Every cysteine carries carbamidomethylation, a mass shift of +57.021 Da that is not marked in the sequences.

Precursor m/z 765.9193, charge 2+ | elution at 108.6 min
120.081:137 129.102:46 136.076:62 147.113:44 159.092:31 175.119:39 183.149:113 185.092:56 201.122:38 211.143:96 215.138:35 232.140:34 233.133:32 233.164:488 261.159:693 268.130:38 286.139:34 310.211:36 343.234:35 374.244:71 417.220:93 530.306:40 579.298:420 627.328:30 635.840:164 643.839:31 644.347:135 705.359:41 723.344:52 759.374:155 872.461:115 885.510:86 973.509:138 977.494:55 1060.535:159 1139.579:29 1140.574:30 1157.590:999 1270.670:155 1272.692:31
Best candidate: FILPSTLDNLGQGR - confident, 99%
Intensity explained: 87%; Source protein: Mannitol 2-dehydrogenase (mtlK, Q1MBI0); Residues: 384-397; Organism: Rhizobium johnstonii
Identified fragments: immonium F at 120.081, y1 at 175.119, internal-LP-CO at 183.149, internal-PS at 185.092, internal-LP at 211.143, internal-TL at 215.138, y2 at 232.140, a2 at 233.164, b2 at 261.159, internal-PST-H2O at 268.130, internal-PST at 286.139, b3 at 374.244, y4 at 417.220, y5 at 530.306, y11^2 at 579.298, y12^2 at 635.840, y6 at 644.347, y7 at 759.374, y8 at 872.461, y9 at 973.509, y10 at 1060.535, y11-H2O at 1139.579, y11-H2O isotope at 1140.574, y11 at 1157.590, y12 at 1270.670

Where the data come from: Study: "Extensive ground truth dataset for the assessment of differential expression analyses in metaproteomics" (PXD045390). The peptides result from digestion with trypsin. Spectra were acquired by HCD fragmentation; the instrument was Orbitrap Exploris 480.